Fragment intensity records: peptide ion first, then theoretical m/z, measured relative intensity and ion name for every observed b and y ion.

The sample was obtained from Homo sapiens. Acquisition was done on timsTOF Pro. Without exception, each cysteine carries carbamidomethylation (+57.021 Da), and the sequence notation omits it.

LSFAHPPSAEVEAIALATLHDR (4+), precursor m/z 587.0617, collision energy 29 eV
  214.106	44.6 [y3++]
  290.146	27.7 [y2]
  321.172	21.9 [y5++]
  356.690	38.4 [y6++]
  413.233	25.9 [y7++]
  419.216	22.7 [b8++]
  419.229	11.5 [b4]
  427.205	50.9 [y3]
  448.751	19.4 [y8++]
  454.735	32.4 [b9++]
  505.293	32.7 [y9++]
  519.256	54.9 [b10++]
  540.289	50.1 [y4]
  540.812	20.7 [y10++]
  556.288	23.2 [b5]
  568.790	33.7 [b11++]
  605.333	29.4 [y11++]
  633.312	16.2 [b12++]
  641.337	21.9 [y5]
  653.341	12.7 [b6]
  654.867	19.4 [y12++]
  668.830	31.4 [b13++]
  712.374	63.1 [y6]
  719.388	39.4 [y13++]
  798.423	22.7 [y15++]
  825.458	100.0 [y7]
  837.425	10.5 [b8]
  846.949	27.4 [y16++]
  895.476	33.9 [y17++]
  896.495	52.1 [y8]
  908.462	17.0 [b9]
  1009.579	21.4 [y9]
  1037.505	16.7 [b10]
  1080.616	19.7 [y10]
  1136.573	4.5 [b11]
  1209.659	2.5 [y11]
  1265.616	33.4 [b12]
  1336.653	18.0 [b13]

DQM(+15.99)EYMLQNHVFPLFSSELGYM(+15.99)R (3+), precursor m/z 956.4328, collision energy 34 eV
  391.128	42.8 [b3]
  485.218	33.3 [y3]
  520.171	17.7 [b4]
  542.239	94.6 [y4]
  655.323	37.4 [y5]
  658.321	86.4 [y11++]
  683.234	31.3 [b5]
  731.855	46.3 [y12++]
  776.832	69.4 [b12++]
  784.366	36.7 [y6]
  814.275	40.1 [b6]
  871.398	38.1 [y7]
  927.359	36.7 [b7]
  955.434	42.8 [b15++]
  958.430	24.5 [y8]
  1093.032	100.0 [y18++]
  1105.498	81.0 [y9]
  1169.460	18.4 [b9]
  1174.564	46.3 [y19++]
  1312.603	49.0 [y21++]

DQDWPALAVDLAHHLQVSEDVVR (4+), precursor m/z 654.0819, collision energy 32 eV
  244.093	100.0 [b2]
  704.357	7.8 [y6]
  751.907	59.1 [y13++]
  809.421	38.3 [y14++]
  826.373	73.9 [b7]
  858.955	96.5 [y15++]
  894.474	80.0 [y16++]
  931.484	23.5 [y8]

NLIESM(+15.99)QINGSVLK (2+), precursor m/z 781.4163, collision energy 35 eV
  228.134	23.5 [b2]
  341.218	76.5 [b3]
  503.319	74.8 [y5]
  557.293	100.0 [b5]
  617.362	71.4 [y6]
  704.328	62.2 [b6]
  730.446	41.2 [y7]
  832.387	34.4 [b7]
  858.504	37.0 [y8]
  945.471	43.7 [b8]
  1005.540	40.3 [y9]
  1059.514	42.0 [b9]
  1092.572	65.5 [y10]
  1221.614	31.1 [y11]
  1334.698	43.7 [y12]

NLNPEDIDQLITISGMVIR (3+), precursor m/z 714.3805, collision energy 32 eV
  228.134	42.1 [b2]
  342.177	79.4 [b3]
  388.228	22.8 [y7++]
  518.312	33.3 [y4]
  568.273	36.4 [b5]
  575.333	67.5 [y5]
  662.365	100.0 [y6]
  683.299	33.3 [b6]
  775.449	29.8 [y7]
  787.435	3.9 [y14++]
  796.384	33.8 [b7]
  876.497	46.5 [y8]
  900.482	62.3 [y16++]
  911.411	47.8 [b8]
  957.504	41.7 [y17++]
  989.581	29.0 [y9]
  1039.469	18.4 [b9]
  1102.665	22.8 [y10]
  1152.553	24.1 [b10]
  1230.724	18.0 [y11]
  1265.637	53.1 [b11]

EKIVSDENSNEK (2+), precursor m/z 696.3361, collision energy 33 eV
  591.273	39.0 [y5]
  672.356	99.3 [b6]
  720.316	77.2 [y6]
  801.399	100.0 [b7]
  1002.474	54.4 [b9]
  1134.527	56.6 [y10]